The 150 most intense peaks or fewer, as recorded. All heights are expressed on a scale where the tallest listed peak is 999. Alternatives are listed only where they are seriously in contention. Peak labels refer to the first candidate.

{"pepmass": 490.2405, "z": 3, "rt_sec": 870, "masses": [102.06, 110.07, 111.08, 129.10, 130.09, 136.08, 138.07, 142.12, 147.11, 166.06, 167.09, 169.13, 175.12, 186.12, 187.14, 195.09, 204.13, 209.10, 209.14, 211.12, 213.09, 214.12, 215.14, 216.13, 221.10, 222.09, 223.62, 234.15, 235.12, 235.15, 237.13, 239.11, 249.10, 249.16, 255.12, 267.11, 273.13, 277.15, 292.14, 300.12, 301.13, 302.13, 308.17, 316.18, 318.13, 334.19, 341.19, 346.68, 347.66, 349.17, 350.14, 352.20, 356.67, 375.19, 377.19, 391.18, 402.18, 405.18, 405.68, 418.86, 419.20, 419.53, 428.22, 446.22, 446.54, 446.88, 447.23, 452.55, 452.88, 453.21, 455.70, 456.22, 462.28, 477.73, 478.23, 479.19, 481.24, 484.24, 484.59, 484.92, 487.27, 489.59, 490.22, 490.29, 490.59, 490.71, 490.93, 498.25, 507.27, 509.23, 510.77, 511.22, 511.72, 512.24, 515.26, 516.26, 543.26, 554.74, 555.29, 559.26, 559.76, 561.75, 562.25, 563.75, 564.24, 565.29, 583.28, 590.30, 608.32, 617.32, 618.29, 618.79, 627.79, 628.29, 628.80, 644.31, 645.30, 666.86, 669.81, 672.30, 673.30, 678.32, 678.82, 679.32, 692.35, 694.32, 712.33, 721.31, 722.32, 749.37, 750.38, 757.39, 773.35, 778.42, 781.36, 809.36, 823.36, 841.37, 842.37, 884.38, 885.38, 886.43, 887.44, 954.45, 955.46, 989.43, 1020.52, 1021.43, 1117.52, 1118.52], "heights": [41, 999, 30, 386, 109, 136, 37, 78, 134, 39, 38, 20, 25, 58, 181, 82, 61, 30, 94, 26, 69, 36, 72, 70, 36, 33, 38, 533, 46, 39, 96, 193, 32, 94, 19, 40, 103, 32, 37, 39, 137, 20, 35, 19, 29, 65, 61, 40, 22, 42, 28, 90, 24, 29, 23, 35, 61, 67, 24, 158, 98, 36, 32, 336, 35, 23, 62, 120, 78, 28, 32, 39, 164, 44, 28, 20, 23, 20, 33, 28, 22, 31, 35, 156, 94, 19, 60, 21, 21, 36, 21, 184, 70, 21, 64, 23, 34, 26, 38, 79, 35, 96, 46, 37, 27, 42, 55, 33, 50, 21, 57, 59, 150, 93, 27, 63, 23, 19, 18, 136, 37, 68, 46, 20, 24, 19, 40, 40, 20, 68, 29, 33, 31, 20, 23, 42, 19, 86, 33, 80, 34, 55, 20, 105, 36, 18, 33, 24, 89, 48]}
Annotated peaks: 102.06 -> imm E, 110.07 -> imm H, 111.08 -> imm H isotope, 129.10 -> y1-H2O, 130.09 -> y1-NH3, 136.08 -> imm Y, 147.11 -> y1, 187.14 -> a2, 211.12 -> int TH-CO, 213.09 -> int PD, 215.14 -> b2, 216.13 -> y2-H2O, 221.10 -> int TH-H2O, 223.62 -> y4++, 234.15 -> y2, 235.12 -> int HP, 235.15 -> y2 isotope, 239.11 -> int TH, 249.10 -> int EH-H2O, 249.16 -> int YL-CO, 267.11 -> int EH, 273.13 -> int HY-CO, 277.15 -> int YL, 292.14 -> y5++, 300.12 -> int PDS, 301.13 -> int HY, 302.13 -> int HY isotope, 334.19 -> b3-H2O, 347.66 -> y6-H2O++, 349.17 -> y3, 350.14 -> int HPD, 352.20 -> b3, 356.67 -> y6++, 402.18 -> int THY, 418.86 -> y10+++, 419.20 -> y10+++ isotope, 419.53 -> y10+++ 2nd isotope, 446.22 -> y4, 447.23 -> y4 isotope, 452.55 -> y11+++, 452.88 -> y11+++ isotope, 453.21 -> y11+++ 2nd isotope, 477.73 -> y8++, 478.23 -> y8++ isotope, 479.19 -> int EHPD, 484.24 -> prec-H2O+++, 487.27 -> a4, 509.23 -> int LEEH, 515.26 -> b4, 516.26 -> b4 isotope, 543.26 -> int HYLE, 559.26 -> y9++, 559.76 -> y9++ isotope, 583.28 -> y5, 618.29 -> b10++, 618.79 -> y10-H2O++, 627.79 -> y10++, 628.29 -> y10++ isotope, 628.80 -> y10++ 2nd isotope, 669.81 -> y11-NH3++, 678.32 -> y11++, 678.82 -> y11++ isotope, 679.32 -> y11++ 2nd isotope, 694.32 -> y6-H2O, 712.33 -> y6, 757.39 -> b6, 823.36 -> y7-H2O, 841.37 -> y7, 842.37 -> y7 isotope, 886.43 -> b7, 887.44 -> b7 isotope, 954.45 -> y8, 955.46 -> y8 isotope, 1117.52 -> y9, 1118.52 -> y9 isotope
Rank 1: ITHYLEEHPDSK, probability 0.99
Molecular formula: C65H97N17O22; Calculated mass: 1467.6994 Da; Mass error: +0.2 ppm; Matched intensity: 65%; Cleavages seen: 11 of 11; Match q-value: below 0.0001; Organism: Photorhabdus laumondii; Observed mass: 1467.700 Da; Order not shown by the fragments: none

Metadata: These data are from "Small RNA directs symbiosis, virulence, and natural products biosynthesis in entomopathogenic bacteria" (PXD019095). Sample source (organism): Photorhabdus laumondii. Digestion enzyme: trypsin. Instrument: Q Exactive.